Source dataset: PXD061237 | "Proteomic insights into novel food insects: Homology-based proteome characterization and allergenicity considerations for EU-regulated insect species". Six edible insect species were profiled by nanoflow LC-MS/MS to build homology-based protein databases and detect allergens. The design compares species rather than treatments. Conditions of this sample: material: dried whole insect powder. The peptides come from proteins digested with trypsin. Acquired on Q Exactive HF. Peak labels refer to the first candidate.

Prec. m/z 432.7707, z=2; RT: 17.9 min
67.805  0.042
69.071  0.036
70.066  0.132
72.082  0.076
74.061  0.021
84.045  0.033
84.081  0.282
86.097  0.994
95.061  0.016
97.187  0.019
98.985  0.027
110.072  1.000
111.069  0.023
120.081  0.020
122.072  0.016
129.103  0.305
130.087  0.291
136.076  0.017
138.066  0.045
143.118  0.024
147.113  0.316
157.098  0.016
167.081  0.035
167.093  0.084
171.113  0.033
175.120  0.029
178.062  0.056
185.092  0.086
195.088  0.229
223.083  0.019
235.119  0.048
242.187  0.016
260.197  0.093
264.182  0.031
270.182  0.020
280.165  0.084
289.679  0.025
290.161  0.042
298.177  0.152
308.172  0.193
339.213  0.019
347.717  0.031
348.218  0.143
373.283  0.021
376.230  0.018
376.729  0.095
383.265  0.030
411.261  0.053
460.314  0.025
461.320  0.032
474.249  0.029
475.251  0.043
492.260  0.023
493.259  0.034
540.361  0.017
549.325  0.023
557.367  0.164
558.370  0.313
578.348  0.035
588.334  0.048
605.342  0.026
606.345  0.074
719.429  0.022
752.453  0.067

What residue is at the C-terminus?
The residue is lysine (K).

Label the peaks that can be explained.
147.113 = y1 +K; 260.197 = y2 +L; 373.283 = y3 +I; 460.314 = y4 +S; 557.367 = y5 +P; 347.717 = y6++ +H; 376.230 = y7++ +G; 171.113 = b2 +IG; 308.172 = b3 +H; 492.260 = b5 +PS; 605.342 = b6 +I; 129.103 = y1-H2O; 130.087 = y1-NH3; 242.187 = y2-H2O; 270.182 = y5-H2O++; 290.161 = b3-H2O; 474.249 = b5-H2O; 143.118 = a2; 157.098 = internal PS-CO; 167.081 = internal PS-H2O; 167.093 = internal GH-CO; 185.092 = internal PS; 195.088 = internal GH; 235.119 = internal HP; 280.165 = internal PSI-H2O; 298.177 = internal PSI; 411.261 = internal PSIL; 70.066 = immonium P; 84.081 = immonium K-NH3; 86.097 = immonium L/I; 110.072 = immonium H

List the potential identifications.
  IGHPSILK	99%

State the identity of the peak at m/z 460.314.
mz=460.314; ion=y4; description=the last 4 residues (SILK), charge 1+

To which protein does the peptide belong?
Vitellogenin B (A0A4Y5R7W2, Locusta migratoria), residues 179 to 186 (other genes whose proteins hold it: 1).

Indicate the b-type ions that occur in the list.
b2, b3, b5 and b6.